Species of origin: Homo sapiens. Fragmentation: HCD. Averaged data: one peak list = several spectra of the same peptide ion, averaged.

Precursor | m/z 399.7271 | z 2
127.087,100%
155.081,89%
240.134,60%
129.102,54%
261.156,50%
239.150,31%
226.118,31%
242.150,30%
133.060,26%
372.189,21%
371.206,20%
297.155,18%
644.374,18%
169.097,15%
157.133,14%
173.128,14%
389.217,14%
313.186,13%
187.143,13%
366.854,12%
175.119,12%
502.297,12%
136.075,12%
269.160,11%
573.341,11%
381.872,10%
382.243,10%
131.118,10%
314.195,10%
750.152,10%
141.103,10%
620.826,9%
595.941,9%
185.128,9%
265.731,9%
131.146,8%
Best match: GPAAIQKN
P(correct): 99%
Modifications: none
Chemical formula: C34H59N11O11
Theoretical neutral mass: 797.4396 Da
Cleavages seen: 6 of 7
Protein match: Keratin, type I cytoskeletal 9 (KRT9, P35527)
Assigned peaks:
mz,ion
127.087,a2
133.060,y1
141.103,internal-PA-CO
155.081,b2
157.133,internal-AI-CO
169.097,internal-PA
185.128,internal-AI
226.118,b3
240.134,internal-PAA
242.150,internal-IQ
261.156,y2
269.160,a4
297.155,b4
313.186,internal-AIQ
371.206,y3-H2O
372.189,y3-NH3
389.217,y3
502.297,y4
573.341,y5
644.374,y6